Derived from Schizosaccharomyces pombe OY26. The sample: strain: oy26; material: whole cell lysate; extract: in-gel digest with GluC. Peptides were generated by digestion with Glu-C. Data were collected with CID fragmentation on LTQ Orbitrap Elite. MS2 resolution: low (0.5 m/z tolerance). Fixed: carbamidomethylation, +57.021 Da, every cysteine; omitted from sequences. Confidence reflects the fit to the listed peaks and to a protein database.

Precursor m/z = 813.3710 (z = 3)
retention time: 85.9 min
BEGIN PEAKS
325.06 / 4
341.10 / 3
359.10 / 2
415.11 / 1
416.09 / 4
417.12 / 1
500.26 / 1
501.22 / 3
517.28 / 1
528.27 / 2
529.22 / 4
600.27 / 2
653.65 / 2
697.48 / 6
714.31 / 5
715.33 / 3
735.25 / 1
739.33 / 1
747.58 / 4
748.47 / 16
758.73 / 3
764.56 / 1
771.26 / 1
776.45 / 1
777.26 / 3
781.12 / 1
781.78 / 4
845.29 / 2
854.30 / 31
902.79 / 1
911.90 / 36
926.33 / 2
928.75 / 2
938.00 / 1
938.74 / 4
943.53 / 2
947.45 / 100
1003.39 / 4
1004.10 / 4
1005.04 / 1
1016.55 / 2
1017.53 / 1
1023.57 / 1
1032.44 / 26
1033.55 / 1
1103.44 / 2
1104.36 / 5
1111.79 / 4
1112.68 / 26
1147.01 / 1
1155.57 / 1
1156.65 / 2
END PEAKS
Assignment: QSCGIADLVTSCLGGRNNRCAE (prob. 99%)
Modifications: only the fixed ones
Theoretical neutral mass: 2437.0897 Da
Mass error: +0.6 ppm
Explained intensity: 37%
Cleavages seen: 6 of 21
From protein: Glycerol-3-phosphate dehydrogenase [NAD(+)] 1 (gpd1, P21696)
Residues: 281-302
Precursor neutral mass: 2437.091 Da
Order not fixed by the main ion series: Q1-C3, I5-A6, L8-T10, S11-N17, N18-E22
Peak labels: 325.06: y5++, 416.09: b4-NH3, 417.12: b4-NH3 iso1, 529.22: b5-NH3, 600.27: b6-NH3, 697.48: y12++, 714.31: b7-H2O, 854.30: y15++, 911.90: y16++, 1003.39: y18++, 1016.55: y9-NH3, 1017.53: y9-NH3 iso1, 1032.44: y19++